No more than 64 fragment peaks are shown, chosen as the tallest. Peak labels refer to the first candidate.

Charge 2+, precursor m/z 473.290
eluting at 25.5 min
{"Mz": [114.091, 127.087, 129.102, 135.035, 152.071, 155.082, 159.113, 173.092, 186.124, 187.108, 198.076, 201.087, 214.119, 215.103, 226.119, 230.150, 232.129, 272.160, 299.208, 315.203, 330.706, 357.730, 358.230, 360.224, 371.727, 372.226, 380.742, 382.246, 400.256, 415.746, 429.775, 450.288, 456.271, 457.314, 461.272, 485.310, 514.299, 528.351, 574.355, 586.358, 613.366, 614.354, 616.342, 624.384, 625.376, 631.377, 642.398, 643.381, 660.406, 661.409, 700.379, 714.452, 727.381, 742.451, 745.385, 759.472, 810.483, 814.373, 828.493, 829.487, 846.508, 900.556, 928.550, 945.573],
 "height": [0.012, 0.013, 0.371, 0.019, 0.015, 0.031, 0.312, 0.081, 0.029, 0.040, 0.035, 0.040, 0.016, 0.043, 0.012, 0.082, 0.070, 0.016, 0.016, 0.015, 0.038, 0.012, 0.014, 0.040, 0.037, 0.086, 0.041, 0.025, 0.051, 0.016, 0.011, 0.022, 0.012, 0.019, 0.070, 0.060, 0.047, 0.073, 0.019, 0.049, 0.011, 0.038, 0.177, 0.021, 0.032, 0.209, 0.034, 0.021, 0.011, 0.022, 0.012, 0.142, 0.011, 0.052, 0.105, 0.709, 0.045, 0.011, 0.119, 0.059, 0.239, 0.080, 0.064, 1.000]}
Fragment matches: 159.11 [a2]; 186.12 [internal-KG]; 187.11 [b2]; 214.12 [y2-H2O]; 215.10 [y2-NH3]; 230.15 [internal-TK]; 232.13 [y2]; 272.16 [internal-GIT]; 299.21 [internal-KGI]; 315.20 [b3]; 357.73 [b7^2]; 360.22 [y3]; 371.73 [y7-NH3^2]; 372.23 [b4]; 400.26 [internal-KGIT]; 429.78 [y8^2]; 457.31 [a5]; 461.27 [y4]; 485.31 [b5]; 574.36 [y5]; 586.36 [b6]; 613.37 [y6-H2O]; 614.35 [y6-NH3]; 631.38 [y6]; 714.45 [b7]; 742.45 [y7-NH3]; 759.47 [y7]; 810.48 [b8-H2O]; 828.49 [b8]; 945.57 [precursor]
Interpretation: SVKGITKNV
Estimated confidence: 0.99
PTMs: none | Calculated monoisotopic mass: 944.5655 Da | Intensity explained: 65% | Bonds covered: 8 of 8 | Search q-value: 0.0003 | Protein: Tudor domain-containing protein 1 (TDRD1, Q9BXT4) | Position in protein: 1087-1095 | Precursor neutral mass: 944.565 Da | Residues whose order the peaks leave open: none

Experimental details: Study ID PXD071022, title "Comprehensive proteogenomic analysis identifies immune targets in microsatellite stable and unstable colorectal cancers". The sample was prepared from Homo sapiens. Recorded for this sample: material: primary tumor tissue (colon); clinical group: colorectal adenocarcinoma; extract: HLA class I peptides (W6/32 immunoprecipitation). The peptides under study were measured in the absence of a protease digestion step. The data come from Orbitrap Ascend.